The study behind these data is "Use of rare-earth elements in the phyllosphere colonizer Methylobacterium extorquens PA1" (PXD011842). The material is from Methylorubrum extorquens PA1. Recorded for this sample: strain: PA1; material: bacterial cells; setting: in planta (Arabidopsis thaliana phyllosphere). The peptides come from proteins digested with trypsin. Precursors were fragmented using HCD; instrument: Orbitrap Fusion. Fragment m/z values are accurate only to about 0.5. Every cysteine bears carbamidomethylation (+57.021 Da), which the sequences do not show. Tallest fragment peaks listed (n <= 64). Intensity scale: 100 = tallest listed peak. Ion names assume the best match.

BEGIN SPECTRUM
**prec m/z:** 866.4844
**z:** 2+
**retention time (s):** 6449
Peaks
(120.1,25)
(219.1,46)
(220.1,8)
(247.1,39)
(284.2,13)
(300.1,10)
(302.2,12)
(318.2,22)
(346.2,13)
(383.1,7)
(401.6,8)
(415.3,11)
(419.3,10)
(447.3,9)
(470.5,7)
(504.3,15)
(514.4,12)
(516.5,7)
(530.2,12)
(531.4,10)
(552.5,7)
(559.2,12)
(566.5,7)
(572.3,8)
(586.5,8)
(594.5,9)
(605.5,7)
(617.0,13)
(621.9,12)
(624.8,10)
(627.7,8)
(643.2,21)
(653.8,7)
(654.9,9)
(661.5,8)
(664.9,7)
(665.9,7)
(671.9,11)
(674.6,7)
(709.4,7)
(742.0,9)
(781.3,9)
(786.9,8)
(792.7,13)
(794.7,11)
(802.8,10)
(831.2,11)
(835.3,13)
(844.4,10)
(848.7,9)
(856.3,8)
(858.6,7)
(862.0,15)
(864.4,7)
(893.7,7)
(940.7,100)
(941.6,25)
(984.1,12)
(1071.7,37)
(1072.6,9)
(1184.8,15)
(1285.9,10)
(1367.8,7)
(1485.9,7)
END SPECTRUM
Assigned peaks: 504.3: y4; 940.7: y8; 1071.7: y9 +M; 1184.8: y10 +L; 1285.9: y11 +T; 1485.9: y13 +AE; 247.1: b2 +FV; 318.2: b3 +A; 447.3: b4 +E; 661.5: b6 +TL; 300.1: b3-H2O; 530.2: b5-H2O; 219.1: a2; 419.3: a4; 643.2: b6-H2O or y11²⁺; 941.6: y8 iso1; 1072.6: y9 iso1
Proposed peptide: FVAETLMPLILDLEK
Posterior probability: 99%
Formula: C81H134N16O23S
Calculated monoisotopic mass: 1730.9528 Da
Mass error: +0.8 ppm
Share of listed intensity explained: 46%
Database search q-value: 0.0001
Precursor neutral mass: 1730.954 Da